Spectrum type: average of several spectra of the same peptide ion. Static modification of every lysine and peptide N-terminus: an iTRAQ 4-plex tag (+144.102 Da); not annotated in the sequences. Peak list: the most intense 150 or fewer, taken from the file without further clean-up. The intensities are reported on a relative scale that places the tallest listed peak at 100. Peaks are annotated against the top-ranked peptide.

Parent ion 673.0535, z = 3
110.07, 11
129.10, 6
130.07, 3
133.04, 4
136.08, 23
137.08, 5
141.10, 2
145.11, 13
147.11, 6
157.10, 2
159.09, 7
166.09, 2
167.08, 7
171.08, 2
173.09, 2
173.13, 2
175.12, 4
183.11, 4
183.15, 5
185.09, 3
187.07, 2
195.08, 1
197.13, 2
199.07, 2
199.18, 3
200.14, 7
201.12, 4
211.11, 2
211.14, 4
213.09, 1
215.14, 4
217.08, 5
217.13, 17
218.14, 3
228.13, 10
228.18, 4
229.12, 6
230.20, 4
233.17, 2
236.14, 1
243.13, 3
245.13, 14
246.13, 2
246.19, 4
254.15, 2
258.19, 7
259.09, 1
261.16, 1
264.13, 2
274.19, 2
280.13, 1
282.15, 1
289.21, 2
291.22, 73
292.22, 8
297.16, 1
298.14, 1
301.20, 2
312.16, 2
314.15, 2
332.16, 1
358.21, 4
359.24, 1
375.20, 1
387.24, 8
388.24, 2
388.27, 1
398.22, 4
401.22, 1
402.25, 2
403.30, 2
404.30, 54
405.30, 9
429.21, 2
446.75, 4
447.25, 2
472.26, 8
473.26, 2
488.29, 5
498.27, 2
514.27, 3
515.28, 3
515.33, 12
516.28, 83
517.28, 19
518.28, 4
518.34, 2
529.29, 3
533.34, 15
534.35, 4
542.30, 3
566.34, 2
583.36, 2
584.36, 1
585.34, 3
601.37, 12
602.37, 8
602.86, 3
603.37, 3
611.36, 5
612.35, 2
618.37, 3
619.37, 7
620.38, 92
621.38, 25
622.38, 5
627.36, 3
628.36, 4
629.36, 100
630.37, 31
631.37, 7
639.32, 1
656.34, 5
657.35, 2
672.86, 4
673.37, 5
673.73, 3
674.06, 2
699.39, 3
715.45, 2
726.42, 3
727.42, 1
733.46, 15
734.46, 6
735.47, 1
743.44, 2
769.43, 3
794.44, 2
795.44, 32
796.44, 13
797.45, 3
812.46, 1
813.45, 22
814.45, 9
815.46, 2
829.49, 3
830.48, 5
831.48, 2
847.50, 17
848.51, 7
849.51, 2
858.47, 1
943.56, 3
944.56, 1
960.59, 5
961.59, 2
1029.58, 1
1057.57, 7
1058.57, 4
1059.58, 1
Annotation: whole tag = 145.11, int PS-CO = 157.10, int PS-H2O = 167.08, int IS-CO = 173.13, int IS-H2O = 183.11, int IP-CO = 183.15, int PS = 185.09, int SE-H2O = 199.07, int LN-CO = 200.14, int IS = 201.12, int IP = 211.14, int EI-CO = 215.14, int SE = 217.08, int PF-CO = 217.13, int PF-CO iso1 = 218.14, int LN = 228.13, a1 = 230.20, int FL-CO = 233.17, int EI = 243.13, int PF = 245.13, int PF iso1 = 246.13, b1 = 258.19, int EE = 259.09, int FL = 261.16, int PSP-H2O = 264.13, y1-NH3 = 274.19, int PSP = 282.15, y1 = 291.22, y1 iso1 = 292.22, int SPF-H2O = 314.15, int SPF = 332.16, int PFL = 358.21, a2 = 359.24, int FLN = 375.20, b2 = 387.24, b2 iso1 = 388.24, y2 = 404.30, y2 iso1 = 405.30, int PSPF = 429.21, int PFLN = 472.26, int PFLN iso1 = 473.26, a3 = 488.29, b3-H2O = 498.27, y3-H2O = 515.33, b3 = 516.28, b3 iso1 = 517.28, b3 iso2 = 518.28, y3 = 533.34, y3 iso1 = 534.35, int PSPFL = 542.30, int PFLNI = 585.34, a4 = 601.37, y4-H2O = 602.37, y9^2 = 602.86, y9^2 iso1 = 603.37, b4-H2O = 611.36, b4-H2O iso1 = 612.35, y4 = 620.38, y4 iso1 = 621.38, y4 iso2 = 622.38, b4 = 629.36, b4 iso1 = 630.37, b4 iso2 = 631.37, int PSPFLN = 656.34, int PSPFLN iso1 = 657.35, y5-H2O = 715.45, b5 = 726.42, b5 iso1 = 727.42, y5 = 733.46, y5 iso1 = 734.46, y5 iso2 = 735.47, b6-H2O = 795.44, b6-H2O iso1 = 796.44, b6-H2O iso2 = 797.45, b6 = 813.45, b6 iso1 = 814.45, b6 iso2 = 815.46, y6-H2O = 829.49, y6-NH3 = 830.48, y6-NH3 iso1 = 831.48, y6 = 847.50, y6 iso1 = 848.51, y6 iso2 = 849.51, y7-NH3 = 943.56, y7-NH3 iso1 = 944.56, y7 = 960.59, y7 iso1 = 961.59, a8 = 1029.58, b8 = 1057.57, b8 iso1 = 1058.57, b8 iso2 = 1059.58
Ranking: {"LEEIPSPFLNISEIK": "99%"}
Mods: only the fixed ones
Backbone bonds with an ion: 13 of 14
Order not fixed by the main ion series: P7-F8

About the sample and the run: Sample from Plasmodium falciparum. Acquired with HCD fragmentation.